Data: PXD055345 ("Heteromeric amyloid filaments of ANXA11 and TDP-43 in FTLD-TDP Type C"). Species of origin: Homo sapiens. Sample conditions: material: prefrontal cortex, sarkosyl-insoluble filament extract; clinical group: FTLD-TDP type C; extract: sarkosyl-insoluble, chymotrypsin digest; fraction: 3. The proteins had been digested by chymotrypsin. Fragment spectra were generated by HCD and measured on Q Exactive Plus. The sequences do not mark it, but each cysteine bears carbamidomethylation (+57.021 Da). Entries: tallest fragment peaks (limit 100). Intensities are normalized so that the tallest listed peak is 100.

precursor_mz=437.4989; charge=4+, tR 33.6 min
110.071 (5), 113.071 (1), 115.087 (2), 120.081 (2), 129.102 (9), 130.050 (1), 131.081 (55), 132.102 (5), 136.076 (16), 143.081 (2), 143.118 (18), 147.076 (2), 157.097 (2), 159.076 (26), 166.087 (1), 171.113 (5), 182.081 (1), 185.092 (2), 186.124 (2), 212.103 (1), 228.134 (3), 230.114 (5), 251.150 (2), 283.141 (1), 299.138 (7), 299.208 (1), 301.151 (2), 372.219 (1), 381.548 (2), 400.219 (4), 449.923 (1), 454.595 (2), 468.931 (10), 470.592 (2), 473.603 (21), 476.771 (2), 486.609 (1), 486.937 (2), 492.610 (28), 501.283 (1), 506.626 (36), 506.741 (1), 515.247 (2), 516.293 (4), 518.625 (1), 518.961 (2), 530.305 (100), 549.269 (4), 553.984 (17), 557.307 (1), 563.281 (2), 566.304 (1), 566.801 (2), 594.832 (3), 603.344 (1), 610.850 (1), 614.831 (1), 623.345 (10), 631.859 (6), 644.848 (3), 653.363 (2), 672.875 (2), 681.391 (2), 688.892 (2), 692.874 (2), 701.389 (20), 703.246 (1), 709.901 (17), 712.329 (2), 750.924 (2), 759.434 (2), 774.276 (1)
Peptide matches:
- SAAVGVGPRPPRERGQL (0.99)
Calculated mass: 1745.9649 Da | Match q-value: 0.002 | Taxon: Homo sapiens | Precursor neutral mass: 1745.966 Da | Residues the ladder does not order: P8-R9, P10-Q16
Ion assignments: y1 +L (132.102); y8++ (476.771); y10++ +PR (603.344); y11++ +G (631.859); y12++ +V (681.391); y12+++ (454.595); y13++ +G (709.901); y13+++ (473.603); y14++ +V (759.434); y14+++ (506.626); y15+++ +A (530.305); y16+++ +A (553.984); b2 +SA (159.076); b3 +A (230.114); y10-NH3++ (594.832); y11-NH3++ (623.345); y12-NH3++ (672.875); y13-NH3++ (701.389); y14-NH3++ (750.924); b3-H2O (212.103); a2 (131.081); int. AA-CO (115.087); int. VG-CO (129.102); int. AA (143.081); int. AV-CO (143.118); int. VG (157.097); int. AV (171.113); int. AVG (228.134)